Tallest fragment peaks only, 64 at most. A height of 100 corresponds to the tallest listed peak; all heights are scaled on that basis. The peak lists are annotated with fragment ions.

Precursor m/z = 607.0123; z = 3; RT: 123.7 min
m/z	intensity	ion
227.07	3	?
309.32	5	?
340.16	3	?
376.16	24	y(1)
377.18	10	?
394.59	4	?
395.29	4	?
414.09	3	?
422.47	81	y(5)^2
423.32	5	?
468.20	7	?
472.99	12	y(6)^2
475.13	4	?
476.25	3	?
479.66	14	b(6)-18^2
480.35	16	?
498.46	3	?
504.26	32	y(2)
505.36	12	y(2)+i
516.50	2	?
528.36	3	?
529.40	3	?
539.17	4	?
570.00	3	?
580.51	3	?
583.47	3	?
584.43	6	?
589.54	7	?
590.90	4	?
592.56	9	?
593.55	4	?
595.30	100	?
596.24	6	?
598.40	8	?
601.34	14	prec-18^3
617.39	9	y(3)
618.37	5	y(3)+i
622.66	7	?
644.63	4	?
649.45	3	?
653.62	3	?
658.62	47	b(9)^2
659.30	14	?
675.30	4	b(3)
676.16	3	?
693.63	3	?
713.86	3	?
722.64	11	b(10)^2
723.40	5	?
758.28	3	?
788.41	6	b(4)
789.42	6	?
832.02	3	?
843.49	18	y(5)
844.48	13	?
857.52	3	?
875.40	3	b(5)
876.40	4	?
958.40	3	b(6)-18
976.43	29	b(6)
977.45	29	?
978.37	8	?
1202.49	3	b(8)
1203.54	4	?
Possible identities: {"(+229.16)-WC(+57.02)VLSTPEIQK(+229.16)": "99%"}
Chemical formula: C77[13C]8H137N17[15N]2O22S
Precursor error: +1.9 ppm
Explained intensity: 48%
Measured neutral mass: 1818.015 Da
Residues whose order the peaks leave open: W1-V3, P7-E8

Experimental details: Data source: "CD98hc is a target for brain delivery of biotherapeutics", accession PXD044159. The sample was prepared from Homo sapiens. The digesting enzyme was trypsin. Instrument: Orbitrap Fusion; fragmentation: CID. Fragment masses are of low resolution, good to about 0.5 m/z.